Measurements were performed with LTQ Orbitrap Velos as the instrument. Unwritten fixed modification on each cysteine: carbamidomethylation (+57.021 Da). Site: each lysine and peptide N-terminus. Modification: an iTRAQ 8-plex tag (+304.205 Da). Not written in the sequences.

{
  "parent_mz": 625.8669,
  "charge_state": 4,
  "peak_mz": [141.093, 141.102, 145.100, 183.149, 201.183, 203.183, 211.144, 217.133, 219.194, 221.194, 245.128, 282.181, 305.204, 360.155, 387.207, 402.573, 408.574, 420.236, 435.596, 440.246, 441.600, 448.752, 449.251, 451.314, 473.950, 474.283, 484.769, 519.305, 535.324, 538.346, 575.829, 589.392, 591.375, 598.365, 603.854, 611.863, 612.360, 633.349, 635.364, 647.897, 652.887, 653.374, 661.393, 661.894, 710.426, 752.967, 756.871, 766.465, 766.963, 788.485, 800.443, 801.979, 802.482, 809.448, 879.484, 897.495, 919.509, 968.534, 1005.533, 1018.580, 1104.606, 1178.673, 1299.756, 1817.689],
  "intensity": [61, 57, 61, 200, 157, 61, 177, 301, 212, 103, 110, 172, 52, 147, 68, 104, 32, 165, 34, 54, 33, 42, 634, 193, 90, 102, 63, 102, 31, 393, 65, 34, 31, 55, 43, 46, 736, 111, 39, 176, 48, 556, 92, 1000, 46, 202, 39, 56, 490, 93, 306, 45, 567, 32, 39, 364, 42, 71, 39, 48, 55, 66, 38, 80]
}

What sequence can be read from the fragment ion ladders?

A neutral mass of 2499.438 Da follows from the precursor at m/z 625.8669 with charge 4+.

Here is the y series, read from the C-terminus and starting from water plus a proton (19.018):
y1 451.314: +432.296 = K(+304.21)
y2 538.346: +87.032 = S
y3 653.374: +115.028 = D
y4 800.443: +147.069 = F
y5 897.495: +97.052 = P
y6 968.534: +71.039 = A
y8 1178.673: +210.139 = perhaps L/I + P (order unknown)
Last y -> MH+ (whole peptide): 1321.77 = a stretch of undetermined residues

b ions, from the N-terminus, starting at a proton (1.007):
b1 420.236: +419.229 = D with the terminal +304.21
b2 519.305: +99.069 = V
b3 633.349: +114.044 = N

Between the cleavages of b 633.349 and y 1178.673, by the precursor mass: 689.43 = a stretch of undetermined residues

From these steps alone: DVN<gap 689.43><gap 210.139>APFDSK.

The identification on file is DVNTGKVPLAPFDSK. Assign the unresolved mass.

Gap 689.43 -> TGK(+304.21)V (689.438)
Gap 210.139 -> PL (210.137)
Its calculated mass is 2499.447 Da, and the precursor gives 2499.438.

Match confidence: near certain
Fragment assignments: 451.314 y1 +K; 538.346 y2 +S; 653.374 y3 +D; 800.443 y4 +F; 897.495 y5 +P; 449.251 y5²⁺; 968.534 y6 +A; 484.769 y6²⁺; 1178.673 y8 +PL; 661.393 y13³⁺; 420.236 b1 +D; 519.305 b2 +V; 633.349 b3 +N; 612.360 b6²⁺ +TGK; 661.894 b7²⁺ +V; 710.426 b8²⁺ +P; 766.963 b9²⁺ +L; 802.482 b10²⁺ +A; 635.364 y3-H2O; 879.484 y5-H2O; 440.246 y5-H2O²⁺; 603.854 b6-NH3²⁺; 652.887 b7-H2O²⁺; 183.149 int. PL-CO; 211.144 int. PL; 217.133 int. PF-CO; 245.128 int. PF; 282.181 int. PLA; 360.155 int. PFD; 589.392 int. GKV; 591.375 int. TGK